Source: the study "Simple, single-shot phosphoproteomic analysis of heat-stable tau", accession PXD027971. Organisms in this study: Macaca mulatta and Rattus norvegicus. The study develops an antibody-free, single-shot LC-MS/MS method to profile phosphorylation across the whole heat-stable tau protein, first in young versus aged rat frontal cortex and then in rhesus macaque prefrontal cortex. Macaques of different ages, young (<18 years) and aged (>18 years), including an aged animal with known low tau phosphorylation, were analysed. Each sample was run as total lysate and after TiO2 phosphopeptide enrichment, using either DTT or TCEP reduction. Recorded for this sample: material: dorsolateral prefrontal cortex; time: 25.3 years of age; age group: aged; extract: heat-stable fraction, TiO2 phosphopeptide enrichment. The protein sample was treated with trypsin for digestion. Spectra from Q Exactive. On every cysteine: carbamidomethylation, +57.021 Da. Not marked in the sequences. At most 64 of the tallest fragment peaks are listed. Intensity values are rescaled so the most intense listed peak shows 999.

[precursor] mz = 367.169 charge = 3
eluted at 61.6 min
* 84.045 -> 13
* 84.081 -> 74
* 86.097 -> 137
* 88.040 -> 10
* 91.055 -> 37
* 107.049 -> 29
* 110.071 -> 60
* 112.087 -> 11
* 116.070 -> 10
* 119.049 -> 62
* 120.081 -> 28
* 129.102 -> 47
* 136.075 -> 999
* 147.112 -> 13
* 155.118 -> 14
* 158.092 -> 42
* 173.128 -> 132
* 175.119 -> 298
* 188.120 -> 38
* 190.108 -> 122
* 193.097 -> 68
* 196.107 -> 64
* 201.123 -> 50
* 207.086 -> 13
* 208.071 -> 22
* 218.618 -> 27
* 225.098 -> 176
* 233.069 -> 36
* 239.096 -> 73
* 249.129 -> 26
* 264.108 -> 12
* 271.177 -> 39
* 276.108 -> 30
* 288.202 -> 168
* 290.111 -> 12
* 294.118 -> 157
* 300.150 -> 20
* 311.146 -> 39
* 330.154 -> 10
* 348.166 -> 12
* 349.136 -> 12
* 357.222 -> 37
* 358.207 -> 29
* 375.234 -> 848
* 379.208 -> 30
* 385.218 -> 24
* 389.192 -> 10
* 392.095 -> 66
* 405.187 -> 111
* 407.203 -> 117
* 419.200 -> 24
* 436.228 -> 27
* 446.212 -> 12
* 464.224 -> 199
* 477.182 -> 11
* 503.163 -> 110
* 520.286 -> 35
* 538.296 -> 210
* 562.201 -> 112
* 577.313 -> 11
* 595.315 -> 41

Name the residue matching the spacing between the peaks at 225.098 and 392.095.
Difference 166.997, in line with serine (S) with phosphorylation (residue mass 166.998).

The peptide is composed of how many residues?
It has 9 residues.

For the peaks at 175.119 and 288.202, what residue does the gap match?
The spacing comes out at 113.083. That corresponds to leucine or isoleucine (L/I), residue mass 113.084.

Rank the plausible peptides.
SHS[Phospho]IGYSIR [98%]

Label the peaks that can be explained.
y1 +R at 175.12 | y2 +I at 288.20 | y3 +S at 375.23 | y3(2+) at 188.12 | y4 +Y at 538.30 | y5 +G at 595.32 | b2 +SH at 225.10 | b3 +S[Phospho] at 392.10 | b5 +IG at 562.20 | y1-NH3 at 158.09 | y2-NH3 at 271.18 | y3-H2O at 357.22 | y3-NH3 at 358.21 | y4-H2O at 520.29 | y5-H2O at 577.31 | b2-H2O at 207.09 | b3-H3PO4 at 294.12 | b4-H3PO4 at 407.20 | b5-H3PO4 at 464.22 | internal-SI-CO at 173.13 | internal-SI at 201.12 | L/I immonium at 86.10 | H immonium at 110.07 | R-NH3 immonium at 112.09 | Y immonium at 136.08

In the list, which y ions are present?
y1, y2, y3, y4 and y5.

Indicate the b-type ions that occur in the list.
b2, b3 and b5.

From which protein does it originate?
TPD52 like 1 (TPD52L1, A0A5F8APT0, Macaca mulatta), residues 130 to 138 (other genes whose proteins hold it: 1).

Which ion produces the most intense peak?
m/z 136.075: Y immonium, the immonium ion of tyrosine.